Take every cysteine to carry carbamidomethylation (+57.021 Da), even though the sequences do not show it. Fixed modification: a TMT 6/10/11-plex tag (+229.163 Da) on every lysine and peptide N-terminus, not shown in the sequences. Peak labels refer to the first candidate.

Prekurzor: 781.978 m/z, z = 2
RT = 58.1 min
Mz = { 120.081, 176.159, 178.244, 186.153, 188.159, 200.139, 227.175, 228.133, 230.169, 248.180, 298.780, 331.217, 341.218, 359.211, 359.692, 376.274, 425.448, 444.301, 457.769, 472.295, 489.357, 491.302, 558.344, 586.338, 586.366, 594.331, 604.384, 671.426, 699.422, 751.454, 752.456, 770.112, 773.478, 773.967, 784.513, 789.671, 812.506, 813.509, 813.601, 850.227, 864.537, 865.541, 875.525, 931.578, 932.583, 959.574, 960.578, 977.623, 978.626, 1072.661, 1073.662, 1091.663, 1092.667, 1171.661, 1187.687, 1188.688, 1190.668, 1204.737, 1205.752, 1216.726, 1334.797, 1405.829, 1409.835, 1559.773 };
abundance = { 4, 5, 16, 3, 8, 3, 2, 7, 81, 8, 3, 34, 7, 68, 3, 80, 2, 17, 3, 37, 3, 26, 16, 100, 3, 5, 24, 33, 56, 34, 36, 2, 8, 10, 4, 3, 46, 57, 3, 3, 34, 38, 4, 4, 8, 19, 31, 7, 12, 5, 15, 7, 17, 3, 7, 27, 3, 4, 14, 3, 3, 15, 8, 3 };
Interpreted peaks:
376.274 y1
491.302 y2
604.384 y3
751.454 y4
864.537 y5
977.623 y6
1091.663 y7
1204.737 y8
359.211 b1
472.295 b2
586.338 b3
699.422 b4
812.506 b5
959.574 b6
1072.661 b7
1187.687 b8
586.366 y3-H2O
331.217 a1
444.301 a2
558.344 a3
671.426 a4
784.513 a5
931.578 a6
200.139 LN-CO internal
227.175 IL internal
228.133 LN internal
341.218 LNI internal
120.081 Imm-F
230.169 cleaved tag
Best hit: ELNILFLN[+0.9840]K [99%]
Modifications: deamidation on N8 | Bonds covered: 8 of 8 | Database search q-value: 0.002 | From protein: Cell adhesion molecule 2 (Cadm2, Q8BLQ9) | Protein's organism: Mus musculus | Neutral mass: 1561.941 Da | Residues whose order the peaks leave open: none

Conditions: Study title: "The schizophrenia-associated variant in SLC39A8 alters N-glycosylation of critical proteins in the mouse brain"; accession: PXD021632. Material from Mus musculus was analysed. Cortex lysed in SDS, S-trap tryptic digestion, N-glycopeptide enrichment by HILIC and multi-lectin (ConA, WGA, RCA120), PNGase F deglycosylation, TMT 10-plex labelling, high-pH fractionation into 15 fractions, Orbitrap Fusion Lumos LC-MS/MS. Conditions of this sample: material: cerebral cortex; time: adult; extract: N-glycopeptides (HILIC and multi-lectin enrichment, PNGase F deglycosylated); fraction: 13. The digestion used trypsin. MS/MS on Orbitrap Fusion Lumos, fragmentation by HCD.